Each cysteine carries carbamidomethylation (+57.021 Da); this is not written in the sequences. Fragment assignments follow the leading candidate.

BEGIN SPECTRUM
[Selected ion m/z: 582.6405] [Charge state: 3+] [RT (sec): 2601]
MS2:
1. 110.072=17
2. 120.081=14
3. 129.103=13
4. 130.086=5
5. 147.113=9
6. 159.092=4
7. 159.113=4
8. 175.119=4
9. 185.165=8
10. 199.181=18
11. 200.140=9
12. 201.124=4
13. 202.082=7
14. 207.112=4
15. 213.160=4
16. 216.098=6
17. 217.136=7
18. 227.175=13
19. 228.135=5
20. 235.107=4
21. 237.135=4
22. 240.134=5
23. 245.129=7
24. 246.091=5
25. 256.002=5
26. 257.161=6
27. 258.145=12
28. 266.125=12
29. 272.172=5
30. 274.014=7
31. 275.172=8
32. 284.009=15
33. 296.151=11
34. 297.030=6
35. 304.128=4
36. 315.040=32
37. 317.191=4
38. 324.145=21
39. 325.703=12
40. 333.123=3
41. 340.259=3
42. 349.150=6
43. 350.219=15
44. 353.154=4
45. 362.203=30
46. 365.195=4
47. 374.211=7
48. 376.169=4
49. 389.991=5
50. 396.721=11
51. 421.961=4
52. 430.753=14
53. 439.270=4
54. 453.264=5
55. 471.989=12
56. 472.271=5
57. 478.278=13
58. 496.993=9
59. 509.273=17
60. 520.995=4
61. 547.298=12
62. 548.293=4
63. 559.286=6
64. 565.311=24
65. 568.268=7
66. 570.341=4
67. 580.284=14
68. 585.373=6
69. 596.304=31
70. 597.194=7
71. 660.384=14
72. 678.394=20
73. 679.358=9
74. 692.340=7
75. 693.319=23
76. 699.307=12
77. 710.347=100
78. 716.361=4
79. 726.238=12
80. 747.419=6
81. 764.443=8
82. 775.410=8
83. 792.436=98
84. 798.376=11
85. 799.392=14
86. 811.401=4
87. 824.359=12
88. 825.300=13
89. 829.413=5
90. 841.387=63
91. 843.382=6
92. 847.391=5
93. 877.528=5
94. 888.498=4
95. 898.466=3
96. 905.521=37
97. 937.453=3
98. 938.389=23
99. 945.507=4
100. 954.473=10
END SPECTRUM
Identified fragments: 147.113 is y1 | 275.172 is y2 | 362.203 is y3 | 509.273 is y4 | 596.304 is y5 | 710.347 is y6 | 841.387 is y7 | 954.473 is y8 | 213.160 is b2 | 350.219 is b3 | 478.278 is b4 | 565.311 is b5 | 678.394 is b6 | 792.436 is b7 | 396.721 is b7++ | 905.521 is b8 | 453.264 is b8++ | 129.103 is y1-H2O | 130.086 is y1-NH3 | 257.161 is y2-H2O | 258.145 is y2-NH3 | 692.340 is y6-H2O | 693.319 is y6-NH3 | 824.359 is y7-NH3 | 937.453 is y8-NH3 | 547.298 is b5-H2O | 660.384 is b6-H2O | 775.410 is b7-NH3 | 888.498 is b8-NH3 | 185.165 is a2 | 764.443 is a7 | 877.528 is a8 | 200.140 is internal LN-CO | 201.124 is internal SL | 202.082 is internal NS | 207.112 is internal SF-CO | 216.098 is internal QS | 228.135 is internal LN | 235.107 is internal SF | 237.135 is internal VH | 246.091 is internal MN | 266.125 is internal HQ | 333.123 is internal MNS | 349.150 is internal NSF | 365.195 is internal VHQ | 110.072 is immonium H | 120.081 is immonium F
ID: IVHQSLNIMNSFSQK
Chance of being right: 0.99
Modified residues: none
Formula: C76H124N22O23S
Explained intensity: 63%
Observed mass: 1744.900 Da

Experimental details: Sample from Homo sapiens. Digest: trypsin. The technique used to fragment the peptides was HCD.